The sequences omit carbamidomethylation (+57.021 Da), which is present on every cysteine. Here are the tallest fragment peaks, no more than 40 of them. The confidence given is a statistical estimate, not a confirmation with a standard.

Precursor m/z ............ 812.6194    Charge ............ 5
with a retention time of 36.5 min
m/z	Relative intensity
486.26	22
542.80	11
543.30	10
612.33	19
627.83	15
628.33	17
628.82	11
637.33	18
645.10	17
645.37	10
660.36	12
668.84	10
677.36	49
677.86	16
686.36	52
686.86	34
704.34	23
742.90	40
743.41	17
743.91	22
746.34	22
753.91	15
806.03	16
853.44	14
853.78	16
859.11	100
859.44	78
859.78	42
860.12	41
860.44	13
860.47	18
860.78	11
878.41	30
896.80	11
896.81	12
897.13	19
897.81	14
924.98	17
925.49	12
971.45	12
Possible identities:
  KEHEYLGNLSTVLPTEGTLQENVSEASKEVSEKAKTL	90%
PTMs: none | Explained intensity: 25% | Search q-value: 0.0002 | Neutral mass: 4058.061 Da | Stretches of unproven order: K1-N8, S10-V12, P14-L37
Assignments: y24+++ = 859.11; b12++ = 686.36; b13++ = 742.90; b8++ = 486.26; b8 = 971.45; b9++ = 542.80

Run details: The sample was obtained from Homo sapiens. Proteogenomic atlas of the healthy human neural retina, combining long-read RNA sequencing, whole-genome sequencing and shotgun proteomics to find novel transcript and protein isoforms. Neural retina from three donors without visual impairment was digested with several proteases to maximise coverage and searched against a custom database of predicted novel open reading frames. Sample conditions: material: neural retina; clinical group: healthy (no visual impairment). For digestion, chymotrypsin was used. Instrument | timsTOF Pro 2. Fragment m/z values are accurate only to about 0.5.